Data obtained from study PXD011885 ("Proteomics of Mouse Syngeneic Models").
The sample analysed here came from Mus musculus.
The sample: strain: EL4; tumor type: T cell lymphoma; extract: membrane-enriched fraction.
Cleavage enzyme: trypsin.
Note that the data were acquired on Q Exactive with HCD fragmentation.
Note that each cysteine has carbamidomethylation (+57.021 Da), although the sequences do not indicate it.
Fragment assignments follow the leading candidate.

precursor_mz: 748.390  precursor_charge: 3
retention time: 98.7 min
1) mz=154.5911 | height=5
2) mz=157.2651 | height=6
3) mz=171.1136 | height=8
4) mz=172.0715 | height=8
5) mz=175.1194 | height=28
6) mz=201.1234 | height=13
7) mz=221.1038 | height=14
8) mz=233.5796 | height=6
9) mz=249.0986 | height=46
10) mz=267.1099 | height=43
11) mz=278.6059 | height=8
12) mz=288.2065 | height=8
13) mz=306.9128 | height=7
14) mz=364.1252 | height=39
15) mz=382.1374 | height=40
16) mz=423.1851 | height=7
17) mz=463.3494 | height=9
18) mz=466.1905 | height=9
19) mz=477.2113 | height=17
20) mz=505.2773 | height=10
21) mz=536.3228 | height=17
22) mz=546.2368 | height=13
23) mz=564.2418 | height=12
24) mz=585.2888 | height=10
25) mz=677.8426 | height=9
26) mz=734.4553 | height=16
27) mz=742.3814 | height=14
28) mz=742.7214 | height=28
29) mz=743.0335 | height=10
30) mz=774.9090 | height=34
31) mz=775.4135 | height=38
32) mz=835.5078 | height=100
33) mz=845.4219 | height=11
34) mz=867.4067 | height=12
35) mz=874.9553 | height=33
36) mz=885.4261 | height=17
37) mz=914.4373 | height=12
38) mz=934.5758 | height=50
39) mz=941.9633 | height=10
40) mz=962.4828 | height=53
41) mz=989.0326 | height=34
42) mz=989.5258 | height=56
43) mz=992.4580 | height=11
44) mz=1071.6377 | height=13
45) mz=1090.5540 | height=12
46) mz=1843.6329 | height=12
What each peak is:
175.1194: y1 +R
288.2065: y2 +L
734.4553: y6
835.5078: y7 +T
934.5758: y8 +V
1071.6377: y9 +H
536.3228: y9++
774.9090: y14++
874.9553: y16++ +SI
989.0326: y18++ +DL
267.1099: b2 +EH
382.1374: b3 +D
249.0986: b2-H2O
364.1252: b3-H2O
477.2113: b4-H2O
564.2418: b5-H2O
742.3814: parent-H2O+++
171.1136: int. GL
201.1234: int. LS
742.7214: parent-H2O+++ isotope
775.4135: y14++ isotope
989.5258: y18++ isotope
Candidate sequences:
1. EHDLSISSDSTHVTLYGLLR, probability 90%
Formula: C97H155N27O34 | Calculated mass: 2242.1230 Da | Intensity explained: 71% | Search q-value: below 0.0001 | Species: Mus musculus | Precursor neutral mass: 2242.148 Da